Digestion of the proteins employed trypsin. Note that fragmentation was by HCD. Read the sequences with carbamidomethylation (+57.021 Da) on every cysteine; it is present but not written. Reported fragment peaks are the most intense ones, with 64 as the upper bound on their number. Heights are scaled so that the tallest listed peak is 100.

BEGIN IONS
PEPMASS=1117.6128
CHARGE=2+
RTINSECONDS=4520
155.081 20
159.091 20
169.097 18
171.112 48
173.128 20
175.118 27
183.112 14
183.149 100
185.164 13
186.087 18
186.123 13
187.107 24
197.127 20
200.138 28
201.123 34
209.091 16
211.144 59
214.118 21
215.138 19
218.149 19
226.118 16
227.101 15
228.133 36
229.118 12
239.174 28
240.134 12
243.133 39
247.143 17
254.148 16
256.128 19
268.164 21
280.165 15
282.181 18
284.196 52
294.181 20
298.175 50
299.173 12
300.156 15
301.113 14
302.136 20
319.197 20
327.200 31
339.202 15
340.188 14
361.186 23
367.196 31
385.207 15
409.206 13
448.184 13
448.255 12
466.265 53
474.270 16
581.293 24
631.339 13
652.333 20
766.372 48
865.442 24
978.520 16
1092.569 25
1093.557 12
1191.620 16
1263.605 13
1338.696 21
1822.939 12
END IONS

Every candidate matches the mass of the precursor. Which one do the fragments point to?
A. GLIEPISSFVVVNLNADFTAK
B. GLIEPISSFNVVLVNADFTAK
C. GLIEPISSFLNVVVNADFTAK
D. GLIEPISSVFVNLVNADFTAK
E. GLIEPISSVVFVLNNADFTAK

It's D: GLIEPISSVFVNLVNADFTAK. How many b and y ions match? 10 for A, 10 for B, 9 for C, 13 for D and 10 for E.

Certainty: very high
Assigned peaks: {"b2": 171.112, "y2-H2O": 200.138, "y2-NH3": 201.123, "y2": 218.149, "internal PIS-H2O": 280.165, "b3": 284.196, "internal PIS": 298.175, "internal NAD": 301.113, "y3": 319.197, "internal VNL": 327.200, "internal IEP": 340.188, "internal FVN": 361.186, "internal PISS": 385.207, "internal NADF": 448.184, "y4-H2O": 448.255, "y4": 466.265, "internal FVNL": 474.270, "y5": 581.293, "internal PISSVF": 631.339, "y6": 652.333, "y7": 766.372, "y8": 865.442, "y9": 978.520, "y10": 1092.569, "y11": 1191.620, "y12": 1338.696}